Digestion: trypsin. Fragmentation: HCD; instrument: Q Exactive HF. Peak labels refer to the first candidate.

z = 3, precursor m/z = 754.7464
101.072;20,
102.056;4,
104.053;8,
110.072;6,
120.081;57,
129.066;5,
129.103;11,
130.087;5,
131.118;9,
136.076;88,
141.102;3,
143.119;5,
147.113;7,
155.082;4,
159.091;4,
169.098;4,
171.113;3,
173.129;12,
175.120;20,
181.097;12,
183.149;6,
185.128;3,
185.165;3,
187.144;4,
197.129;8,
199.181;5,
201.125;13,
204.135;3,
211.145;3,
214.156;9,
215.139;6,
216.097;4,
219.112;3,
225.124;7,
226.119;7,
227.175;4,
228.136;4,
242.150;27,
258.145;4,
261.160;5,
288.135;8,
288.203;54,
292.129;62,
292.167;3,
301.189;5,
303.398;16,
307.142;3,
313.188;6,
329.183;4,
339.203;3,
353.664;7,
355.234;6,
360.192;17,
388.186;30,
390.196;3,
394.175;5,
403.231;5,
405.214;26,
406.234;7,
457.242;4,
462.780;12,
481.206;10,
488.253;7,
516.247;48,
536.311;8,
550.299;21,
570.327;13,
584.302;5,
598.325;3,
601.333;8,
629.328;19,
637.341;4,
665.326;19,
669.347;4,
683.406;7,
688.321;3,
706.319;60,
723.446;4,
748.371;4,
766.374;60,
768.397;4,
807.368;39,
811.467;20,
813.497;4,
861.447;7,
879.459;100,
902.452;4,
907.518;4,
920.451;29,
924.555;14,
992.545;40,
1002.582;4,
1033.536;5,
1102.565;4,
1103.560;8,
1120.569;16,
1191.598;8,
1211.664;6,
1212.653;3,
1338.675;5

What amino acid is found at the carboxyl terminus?
Lysine (K)

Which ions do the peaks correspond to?
mz,ion
101.072,imm. Q
120.081,imm. F
129.103,y1-H2O
130.087,y1-NH3
147.113,y1
214.156,a2
216.097,int(ASG)
225.124,b2-NH3
242.150,b2
258.145,int(SGI)
307.142,y2
313.188,b3
329.183,int(ASGI)
353.664,y6²⁺
355.234,int(ILQ)
394.175,y3
457.242,b5
481.206,y4
570.327,b6
683.406,b7
706.319,y6
807.368,y7
811.467,b8
907.518,b9-NH3
920.451,y8
924.555,b9
1033.536,y9
1102.565,y10-H2O
1120.569,y10
1191.598,y11
1338.675,y12

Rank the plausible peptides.
IQASGILQLFASLLTPQSSC(cam)K
Reliability: 99%